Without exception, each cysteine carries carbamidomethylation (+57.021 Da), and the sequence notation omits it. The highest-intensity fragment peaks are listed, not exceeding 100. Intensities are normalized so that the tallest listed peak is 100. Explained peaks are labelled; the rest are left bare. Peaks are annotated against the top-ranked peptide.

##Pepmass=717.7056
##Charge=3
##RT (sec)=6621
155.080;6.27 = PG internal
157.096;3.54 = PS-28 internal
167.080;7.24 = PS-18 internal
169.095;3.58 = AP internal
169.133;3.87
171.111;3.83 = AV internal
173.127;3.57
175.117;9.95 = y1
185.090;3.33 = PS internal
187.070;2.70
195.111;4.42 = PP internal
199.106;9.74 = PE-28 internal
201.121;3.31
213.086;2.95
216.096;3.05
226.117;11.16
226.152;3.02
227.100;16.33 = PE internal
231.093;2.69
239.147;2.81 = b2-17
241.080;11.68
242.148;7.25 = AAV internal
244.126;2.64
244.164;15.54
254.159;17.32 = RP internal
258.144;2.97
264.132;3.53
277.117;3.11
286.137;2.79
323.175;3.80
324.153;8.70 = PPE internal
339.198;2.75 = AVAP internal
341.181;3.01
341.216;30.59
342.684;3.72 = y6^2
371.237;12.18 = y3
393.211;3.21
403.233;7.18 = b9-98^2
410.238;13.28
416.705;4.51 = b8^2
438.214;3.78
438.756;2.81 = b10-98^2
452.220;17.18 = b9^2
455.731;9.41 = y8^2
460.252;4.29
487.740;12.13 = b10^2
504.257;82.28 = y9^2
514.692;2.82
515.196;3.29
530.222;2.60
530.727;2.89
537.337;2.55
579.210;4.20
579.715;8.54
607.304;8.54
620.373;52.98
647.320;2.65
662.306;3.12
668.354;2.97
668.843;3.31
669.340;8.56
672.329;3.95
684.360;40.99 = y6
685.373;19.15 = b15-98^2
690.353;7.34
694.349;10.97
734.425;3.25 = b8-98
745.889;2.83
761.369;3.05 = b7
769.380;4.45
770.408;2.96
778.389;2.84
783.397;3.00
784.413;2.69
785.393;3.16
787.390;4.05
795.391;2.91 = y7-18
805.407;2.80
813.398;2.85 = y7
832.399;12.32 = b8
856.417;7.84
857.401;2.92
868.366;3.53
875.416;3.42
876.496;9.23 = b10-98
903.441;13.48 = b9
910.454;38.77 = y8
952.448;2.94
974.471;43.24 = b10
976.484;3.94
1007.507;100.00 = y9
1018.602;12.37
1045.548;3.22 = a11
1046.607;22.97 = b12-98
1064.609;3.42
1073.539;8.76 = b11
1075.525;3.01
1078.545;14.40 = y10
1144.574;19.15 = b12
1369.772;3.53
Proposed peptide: VRPGS(+79.97)ALAAAVAPPEPSEPVR - 99%
PTMs: phosphorylation on S5
Chemical formula: C91H152N27O31P

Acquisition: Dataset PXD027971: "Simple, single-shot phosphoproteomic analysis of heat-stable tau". The study covers Macaca mulatta and Rattus norvegicus. Sample details: material: dorsolateral prefrontal cortex; time: 25.3 years of age; age group: aged; extract: heat-stable fraction, TiO2 phosphopeptide enrichment. Cleaved with trypsin. Tandem mass spectra were obtained on Q Exactive.